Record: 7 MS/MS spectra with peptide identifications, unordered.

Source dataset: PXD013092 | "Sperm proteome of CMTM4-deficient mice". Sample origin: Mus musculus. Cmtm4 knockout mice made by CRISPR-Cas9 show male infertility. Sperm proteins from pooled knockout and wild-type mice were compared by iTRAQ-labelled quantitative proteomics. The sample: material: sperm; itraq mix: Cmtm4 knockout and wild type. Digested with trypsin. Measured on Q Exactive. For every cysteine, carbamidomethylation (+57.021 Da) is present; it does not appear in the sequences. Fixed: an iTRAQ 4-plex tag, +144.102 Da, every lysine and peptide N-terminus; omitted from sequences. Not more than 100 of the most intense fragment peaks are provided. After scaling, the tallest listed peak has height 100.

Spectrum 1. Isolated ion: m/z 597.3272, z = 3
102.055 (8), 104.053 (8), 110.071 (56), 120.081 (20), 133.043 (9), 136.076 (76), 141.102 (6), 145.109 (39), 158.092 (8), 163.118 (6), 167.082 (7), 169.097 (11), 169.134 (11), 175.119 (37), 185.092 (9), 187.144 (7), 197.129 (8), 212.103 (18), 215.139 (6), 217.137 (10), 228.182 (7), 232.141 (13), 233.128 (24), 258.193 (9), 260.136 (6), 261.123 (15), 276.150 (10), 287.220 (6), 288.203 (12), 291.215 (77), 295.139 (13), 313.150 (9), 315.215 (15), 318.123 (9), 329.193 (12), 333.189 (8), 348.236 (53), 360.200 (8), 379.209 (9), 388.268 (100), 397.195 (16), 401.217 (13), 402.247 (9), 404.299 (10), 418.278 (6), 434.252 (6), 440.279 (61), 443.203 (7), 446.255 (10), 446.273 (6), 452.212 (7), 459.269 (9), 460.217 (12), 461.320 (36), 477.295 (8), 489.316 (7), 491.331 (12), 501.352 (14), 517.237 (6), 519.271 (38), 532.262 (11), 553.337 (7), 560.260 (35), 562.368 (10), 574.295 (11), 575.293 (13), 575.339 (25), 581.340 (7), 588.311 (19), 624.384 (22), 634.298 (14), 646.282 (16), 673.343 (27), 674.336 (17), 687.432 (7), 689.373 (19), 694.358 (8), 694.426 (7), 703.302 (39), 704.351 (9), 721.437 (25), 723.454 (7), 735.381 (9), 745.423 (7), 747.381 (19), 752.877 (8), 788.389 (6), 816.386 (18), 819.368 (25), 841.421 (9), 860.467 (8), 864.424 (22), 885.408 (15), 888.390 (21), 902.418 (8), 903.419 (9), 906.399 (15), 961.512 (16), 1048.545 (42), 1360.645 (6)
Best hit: DAEGEGLSATTLLPK, fairly high
Modified residues: only the fixed ones | Precursor mass error: -6.4 ppm | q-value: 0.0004 | Measured neutral mass: 1788.960 Da
Matched peaks:
291.215  y1
388.268  y2
501.352  y3
260.136  b1
460.217  b3
517.237  b4
646.282  b5
703.302  b6
816.386  b7
903.419  b8
885.408  b8-H2O
232.141  a1
788.389  a7
102.055  Imm-E
145.109  whole tag

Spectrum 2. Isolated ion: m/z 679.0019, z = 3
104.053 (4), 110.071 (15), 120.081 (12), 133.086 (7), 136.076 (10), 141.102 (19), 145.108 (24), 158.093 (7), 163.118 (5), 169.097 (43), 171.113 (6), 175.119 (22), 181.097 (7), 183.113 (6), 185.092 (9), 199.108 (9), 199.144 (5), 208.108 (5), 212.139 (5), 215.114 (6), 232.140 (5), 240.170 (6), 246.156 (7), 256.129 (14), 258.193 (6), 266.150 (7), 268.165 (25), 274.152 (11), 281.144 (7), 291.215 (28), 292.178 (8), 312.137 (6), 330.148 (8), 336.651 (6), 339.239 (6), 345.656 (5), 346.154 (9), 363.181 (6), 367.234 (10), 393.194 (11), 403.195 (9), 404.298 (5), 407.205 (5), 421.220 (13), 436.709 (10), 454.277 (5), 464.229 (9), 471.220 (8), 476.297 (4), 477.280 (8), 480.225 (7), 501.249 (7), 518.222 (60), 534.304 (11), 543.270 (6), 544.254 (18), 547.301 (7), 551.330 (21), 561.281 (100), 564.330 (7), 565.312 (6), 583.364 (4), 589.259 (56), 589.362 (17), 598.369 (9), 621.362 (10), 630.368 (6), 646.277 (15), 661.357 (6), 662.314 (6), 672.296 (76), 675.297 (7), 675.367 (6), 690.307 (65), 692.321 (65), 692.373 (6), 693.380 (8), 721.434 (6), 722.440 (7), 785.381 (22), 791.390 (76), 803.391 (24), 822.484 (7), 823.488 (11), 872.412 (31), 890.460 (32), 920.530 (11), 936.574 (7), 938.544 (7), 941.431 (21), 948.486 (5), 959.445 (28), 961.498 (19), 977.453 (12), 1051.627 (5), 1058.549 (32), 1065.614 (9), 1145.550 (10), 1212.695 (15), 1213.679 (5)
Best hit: EEDATLSSPAVVMPTMGR, high
Modified residues: only the fixed ones | Precursor mass error: -2.2 ppm | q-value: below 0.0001 | Measured neutral mass: 2033.984 Da
Matched peaks:
175.119  y1
232.140  y2
363.181  y3
464.229  y4
561.281  y5
281.144  y5^2
692.321  y6
791.390  y7
890.460  y8
961.498  y9
1058.549  y10
274.152  b1
403.195  b2
518.222  b3
589.259  b4
690.307  b5
803.391  b6
977.453  b8
1145.550  b10
158.093  y1-NH3
215.114  y2-NH3
346.154  y3-NH3
543.270  y5-H2O
544.254  y5-NH3
675.297  y6-NH3
672.296  b5-H2O
785.381  b6-H2O
872.412  b7-H2O
959.445  b8-H2O
246.156  a1
662.314  a5
141.102  internal PA-CO
169.097  internal PA
171.113  internal AV
181.097  internal PT-H2O
185.092  internal SP
199.108  internal PT
199.144  internal VV
256.129  internal SPA
268.165  internal PAV
312.137  internal MPT-H2O
330.148  internal MPT
367.234  internal PAVV
104.053  Imm-M
145.108  whole tag

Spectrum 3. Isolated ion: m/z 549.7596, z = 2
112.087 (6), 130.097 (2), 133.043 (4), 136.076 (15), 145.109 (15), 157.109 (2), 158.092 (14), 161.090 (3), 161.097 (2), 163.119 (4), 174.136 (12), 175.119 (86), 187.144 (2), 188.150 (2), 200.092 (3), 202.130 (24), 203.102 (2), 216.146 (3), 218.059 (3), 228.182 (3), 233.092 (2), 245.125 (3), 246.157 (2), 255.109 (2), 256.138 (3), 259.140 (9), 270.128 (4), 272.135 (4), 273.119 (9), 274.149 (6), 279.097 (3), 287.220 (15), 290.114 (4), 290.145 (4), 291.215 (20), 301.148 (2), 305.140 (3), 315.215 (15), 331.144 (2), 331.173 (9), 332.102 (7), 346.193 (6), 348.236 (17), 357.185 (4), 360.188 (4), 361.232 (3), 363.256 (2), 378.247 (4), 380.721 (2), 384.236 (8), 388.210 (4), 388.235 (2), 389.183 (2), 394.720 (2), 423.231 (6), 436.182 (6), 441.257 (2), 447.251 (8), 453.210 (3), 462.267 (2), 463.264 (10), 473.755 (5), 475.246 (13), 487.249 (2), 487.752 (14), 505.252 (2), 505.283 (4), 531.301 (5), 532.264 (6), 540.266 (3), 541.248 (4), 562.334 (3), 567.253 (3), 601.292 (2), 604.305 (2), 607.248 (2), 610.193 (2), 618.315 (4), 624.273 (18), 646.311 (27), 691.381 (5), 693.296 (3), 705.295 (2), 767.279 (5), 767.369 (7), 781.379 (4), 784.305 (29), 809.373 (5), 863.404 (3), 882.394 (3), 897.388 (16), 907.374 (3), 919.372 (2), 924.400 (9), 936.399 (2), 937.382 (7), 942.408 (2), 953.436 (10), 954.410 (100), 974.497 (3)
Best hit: GLCGNYDR, high
Modified residues: only the fixed ones | Precursor mass error: +0.1 ppm | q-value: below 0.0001 | Measured neutral mass: 1097.505 Da
Matched peaks:
175.119  y1
290.145  y2
453.210  y3
567.253  y4
624.273  y5
784.305  y6
897.388  y7
202.130  b1
315.215  b2
475.246  b3
532.264  b4
646.311  b5
809.373  b6
924.400  b7
157.109  y1-H2O
158.092  y1-NH3
272.135  y2-H2O
273.119  y2-NH3
436.182  y3-NH3
607.248  y5-NH3
767.279  y6-NH3
907.374  b7-NH3
174.136  a1
287.220  a2
447.251  a3
618.315  a5
781.379  a6
541.248  parent-NH3^2
218.059  internal CG
279.097  internal YD
331.144  internal LCG
332.102  internal CGN
112.087  Imm-R-NH3
133.043  Imm-C(cam)
136.076  Imm-Y
145.109  whole tag

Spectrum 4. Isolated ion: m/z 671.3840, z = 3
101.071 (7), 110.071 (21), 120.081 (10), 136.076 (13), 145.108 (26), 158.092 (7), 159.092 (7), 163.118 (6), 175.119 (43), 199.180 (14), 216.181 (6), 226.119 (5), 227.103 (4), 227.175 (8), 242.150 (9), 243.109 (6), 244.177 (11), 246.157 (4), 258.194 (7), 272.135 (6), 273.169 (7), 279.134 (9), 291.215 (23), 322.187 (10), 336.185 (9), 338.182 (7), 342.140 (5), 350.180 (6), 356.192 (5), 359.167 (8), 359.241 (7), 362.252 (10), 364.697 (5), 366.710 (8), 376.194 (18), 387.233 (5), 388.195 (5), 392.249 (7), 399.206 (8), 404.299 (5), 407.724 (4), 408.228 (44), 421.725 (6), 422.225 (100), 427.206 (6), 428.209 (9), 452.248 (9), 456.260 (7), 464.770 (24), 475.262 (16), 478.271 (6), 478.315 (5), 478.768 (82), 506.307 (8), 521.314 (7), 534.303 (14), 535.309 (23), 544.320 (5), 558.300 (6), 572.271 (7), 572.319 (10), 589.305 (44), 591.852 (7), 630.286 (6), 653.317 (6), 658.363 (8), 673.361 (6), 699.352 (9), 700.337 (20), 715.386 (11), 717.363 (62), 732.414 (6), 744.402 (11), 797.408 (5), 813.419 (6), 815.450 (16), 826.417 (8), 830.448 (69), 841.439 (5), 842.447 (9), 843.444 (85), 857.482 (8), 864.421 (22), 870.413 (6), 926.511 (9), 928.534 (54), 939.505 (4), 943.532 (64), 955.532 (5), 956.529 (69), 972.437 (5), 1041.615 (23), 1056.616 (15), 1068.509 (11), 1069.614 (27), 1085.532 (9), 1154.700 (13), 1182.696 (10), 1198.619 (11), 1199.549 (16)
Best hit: VREEGQLILLQNVSNR, high
Modified residues: only the fixed ones | Precursor mass error: +0.3 ppm | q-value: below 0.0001 | Measured neutral mass: 2011.130 Da
Matched peaks:
175.119  y1
376.194  y3
475.262  y4
589.305  y5
717.363  y6
830.448  y7
943.532  y8
1056.616  y9
244.177  b1
658.363  b4
715.386  b5
843.444  b6
422.225  b6^2
956.529  b7
478.768  b7^2
1069.614  b8
535.309  b8^2
1182.696  b9
591.852  b9^2
158.092  y1-NH3
272.135  y2-NH3
359.167  y3-NH3
699.352  y6-H2O
700.337  y6-NH3
350.180  y6-H2O^2
813.419  y7-NH3
926.511  y8-NH3
826.417  b6-NH3
939.505  b7-NH3
216.181  a1
815.450  a6
928.534  a7
1041.615  a8
1154.700  a9
199.180  internal LI-CO
227.175  internal LI
242.150  internal QL
243.109  internal QN
356.192  internal LQN
101.071  Imm-Q
145.108  whole tag

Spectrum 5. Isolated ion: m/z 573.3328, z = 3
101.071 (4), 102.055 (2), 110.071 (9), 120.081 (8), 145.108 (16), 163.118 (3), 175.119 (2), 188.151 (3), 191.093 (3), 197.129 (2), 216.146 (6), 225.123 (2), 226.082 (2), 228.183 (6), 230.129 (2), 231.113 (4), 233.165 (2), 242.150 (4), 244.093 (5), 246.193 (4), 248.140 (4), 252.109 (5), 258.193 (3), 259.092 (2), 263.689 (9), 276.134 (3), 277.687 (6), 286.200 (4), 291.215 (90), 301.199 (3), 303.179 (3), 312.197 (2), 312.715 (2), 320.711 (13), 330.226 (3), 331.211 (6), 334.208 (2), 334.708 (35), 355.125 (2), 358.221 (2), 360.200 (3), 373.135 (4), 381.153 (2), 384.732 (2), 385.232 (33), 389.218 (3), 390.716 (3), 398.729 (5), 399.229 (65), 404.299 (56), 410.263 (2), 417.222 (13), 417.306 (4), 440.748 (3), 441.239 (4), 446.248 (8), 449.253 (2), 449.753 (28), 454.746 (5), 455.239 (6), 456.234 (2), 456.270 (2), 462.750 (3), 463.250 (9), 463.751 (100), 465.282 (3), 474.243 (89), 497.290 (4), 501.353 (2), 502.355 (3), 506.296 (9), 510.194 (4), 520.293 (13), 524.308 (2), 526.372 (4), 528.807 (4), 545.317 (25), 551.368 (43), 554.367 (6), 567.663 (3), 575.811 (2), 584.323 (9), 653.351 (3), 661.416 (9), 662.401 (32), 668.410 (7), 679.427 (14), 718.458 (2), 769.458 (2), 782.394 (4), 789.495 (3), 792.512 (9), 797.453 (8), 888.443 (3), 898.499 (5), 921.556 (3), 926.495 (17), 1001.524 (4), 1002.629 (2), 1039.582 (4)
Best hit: KHNEEIQFLK, fairly high
Modified residues: only the fixed ones | Precursor mass error: -7.1 ppm | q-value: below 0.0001 | Measured neutral mass: 1716.977 Da
Matched peaks:
291.215  y1
404.299  y2
551.368  y3
679.427  y4
792.512  y5
921.556  y6
417.306  b1
554.367  b2
277.687  b2^2
668.410  b3
334.708  b3^2
797.453  b4
399.229  b4^2
926.495  b5
463.751  b5^2
1039.582  b6
520.293  b6^2
584.323  b7^2
661.416  y4-H2O
662.401  y4-NH3
390.716  b4-NH3^2
454.746  b5-H2O^2
455.239  b5-NH3^2
575.811  b7-NH3^2
526.372  a2
769.458  a4
898.499  a5
567.663  parent-NH3^3
226.082  internal NE-H2O
242.150  internal IQ
244.093  internal NE
248.140  internal QF-CO
252.109  internal HN
259.092  internal EE
276.134  internal QF
355.125  internal NEE-H2O
373.135  internal NEE
381.153  internal HNE
389.218  internal IQF
510.194  internal HNEE
101.071  Imm-Q
102.055  Imm-E
110.071  Imm-H
120.081  Imm-F
145.108  whole tag

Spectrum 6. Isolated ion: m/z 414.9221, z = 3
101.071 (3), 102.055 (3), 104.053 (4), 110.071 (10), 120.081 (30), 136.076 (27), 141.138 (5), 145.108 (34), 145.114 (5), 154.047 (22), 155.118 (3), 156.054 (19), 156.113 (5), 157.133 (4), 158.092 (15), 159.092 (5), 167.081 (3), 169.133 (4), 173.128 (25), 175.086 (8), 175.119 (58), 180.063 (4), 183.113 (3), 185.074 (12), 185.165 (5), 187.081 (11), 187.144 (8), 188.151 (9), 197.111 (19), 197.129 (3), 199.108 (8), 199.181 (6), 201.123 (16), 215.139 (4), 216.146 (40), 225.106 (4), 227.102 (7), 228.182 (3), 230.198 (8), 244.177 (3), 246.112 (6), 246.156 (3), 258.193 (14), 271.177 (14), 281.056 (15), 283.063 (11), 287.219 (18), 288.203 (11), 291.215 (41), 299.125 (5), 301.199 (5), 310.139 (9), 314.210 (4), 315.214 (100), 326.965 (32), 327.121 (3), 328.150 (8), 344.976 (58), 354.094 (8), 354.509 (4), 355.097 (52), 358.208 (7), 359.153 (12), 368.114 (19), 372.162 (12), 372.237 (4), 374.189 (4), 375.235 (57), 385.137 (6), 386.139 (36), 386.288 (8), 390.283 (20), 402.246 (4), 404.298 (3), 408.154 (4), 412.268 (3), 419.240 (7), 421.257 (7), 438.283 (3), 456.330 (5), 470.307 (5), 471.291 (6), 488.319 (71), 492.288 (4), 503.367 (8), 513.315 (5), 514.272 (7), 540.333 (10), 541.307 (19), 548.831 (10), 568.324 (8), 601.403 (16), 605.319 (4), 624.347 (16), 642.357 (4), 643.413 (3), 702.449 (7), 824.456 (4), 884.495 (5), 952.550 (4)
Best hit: AVPETLLSLR, high
Modified residues: only the fixed ones | Precursor mass error: -1.6 ppm | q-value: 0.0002 | Measured neutral mass: 1241.744 Da
Matched peaks:
175.119  y1
288.203  y2
375.235  y3
488.319  y4
601.403  y5
702.449  y6
216.146  b1
315.214  b2
412.268  b3
541.307  b4
642.357  b5
158.092  y1-NH3
271.177  y2-NH3
358.208  y3-NH3
470.307  y4-H2O
471.291  y4-NH3
624.347  b5-H2O
188.151  a1
287.219  a2
513.315  a4
310.139  internal PET-H2O
314.210  internal LLS
328.150  internal PET
102.055  Imm-E
145.108  whole tag

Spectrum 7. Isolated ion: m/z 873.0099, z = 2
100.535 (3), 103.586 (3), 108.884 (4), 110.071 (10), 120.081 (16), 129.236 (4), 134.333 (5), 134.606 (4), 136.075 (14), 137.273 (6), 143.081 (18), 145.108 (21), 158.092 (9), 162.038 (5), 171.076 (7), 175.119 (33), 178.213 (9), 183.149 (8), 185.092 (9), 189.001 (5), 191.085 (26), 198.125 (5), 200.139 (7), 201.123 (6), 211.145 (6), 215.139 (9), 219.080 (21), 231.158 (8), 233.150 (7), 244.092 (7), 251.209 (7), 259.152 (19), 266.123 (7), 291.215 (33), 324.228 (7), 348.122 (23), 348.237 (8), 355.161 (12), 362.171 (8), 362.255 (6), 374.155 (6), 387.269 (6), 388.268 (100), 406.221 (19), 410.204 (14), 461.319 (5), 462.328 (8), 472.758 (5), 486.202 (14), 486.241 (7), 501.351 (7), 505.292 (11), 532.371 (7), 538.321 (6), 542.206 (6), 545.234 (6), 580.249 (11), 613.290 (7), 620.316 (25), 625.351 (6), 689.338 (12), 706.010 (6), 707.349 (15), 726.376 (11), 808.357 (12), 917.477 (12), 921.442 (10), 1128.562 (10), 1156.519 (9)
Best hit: NFVDSPIIVDIPK, high
Modified residues: only the fixed ones | Precursor mass error: +2.2 ppm | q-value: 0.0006 | Measured neutral mass: 1744.005 Da
Matched peaks:
291.215  y1
388.268  y2
501.351  y3
259.152  b1
406.221  b2
505.292  b3
620.316  b4
707.349  b5
917.477  b7
689.338  b5-H2O
231.158  a1
324.228  internal PII
362.171  internal FVD
538.321  internal PIIVD
120.081  Imm-F
145.108  whole tag